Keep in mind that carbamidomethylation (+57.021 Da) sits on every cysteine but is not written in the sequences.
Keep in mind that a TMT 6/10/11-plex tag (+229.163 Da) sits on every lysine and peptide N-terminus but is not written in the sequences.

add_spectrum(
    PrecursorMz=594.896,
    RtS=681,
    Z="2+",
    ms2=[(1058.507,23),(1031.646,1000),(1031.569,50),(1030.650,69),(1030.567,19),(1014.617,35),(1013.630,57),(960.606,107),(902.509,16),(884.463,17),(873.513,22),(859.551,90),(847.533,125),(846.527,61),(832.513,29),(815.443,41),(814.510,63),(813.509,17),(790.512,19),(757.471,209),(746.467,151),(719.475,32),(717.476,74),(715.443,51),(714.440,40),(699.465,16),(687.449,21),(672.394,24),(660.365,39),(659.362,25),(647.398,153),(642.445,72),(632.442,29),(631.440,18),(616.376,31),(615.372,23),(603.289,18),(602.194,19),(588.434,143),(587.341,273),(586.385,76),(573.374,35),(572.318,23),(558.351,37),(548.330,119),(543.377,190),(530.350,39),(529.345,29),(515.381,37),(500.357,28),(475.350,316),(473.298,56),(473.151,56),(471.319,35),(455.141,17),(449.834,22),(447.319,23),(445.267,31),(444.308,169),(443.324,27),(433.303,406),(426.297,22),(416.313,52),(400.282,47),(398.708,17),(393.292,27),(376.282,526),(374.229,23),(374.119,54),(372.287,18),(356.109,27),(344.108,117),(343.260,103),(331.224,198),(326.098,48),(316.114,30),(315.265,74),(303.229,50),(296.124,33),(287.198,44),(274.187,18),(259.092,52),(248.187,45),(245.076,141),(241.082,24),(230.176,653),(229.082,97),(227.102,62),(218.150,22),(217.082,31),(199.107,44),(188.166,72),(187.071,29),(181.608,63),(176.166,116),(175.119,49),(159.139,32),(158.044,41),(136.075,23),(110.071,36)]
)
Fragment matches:
ion	m/z
y1	376.282
y2	475.350
y4	631.440
y7	846.527
b1	343.260
b2	400.282
b3	471.319
b4	558.351
b5	615.372
b6	714.440
b7	813.509
a1	315.265
a2	372.287
a3	443.324
parent-NH3^2	586.385
Best candidate: LGASGVVK 0.99
Modifications: only the fixed ones; Molecular formula: C48[13C]8H99N11[15N]2O14; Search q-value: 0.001; Source protein: PTS system N-acetylglucosamine-specific EIICBA component (nagE, P09323); Position in protein: 434-441; Organism: Escherichia coli; Stretches of unproven order: none

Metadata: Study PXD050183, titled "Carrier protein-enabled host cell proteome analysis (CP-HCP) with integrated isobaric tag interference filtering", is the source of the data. In terms of species, the sample is from Escherichia coli. The sample: strain: DH5-alpha; material: cell lysate digest; medium: LB broth. enzyme=trypsin. How were the spectra acquired? On Orbitrap Fusion, using HCD.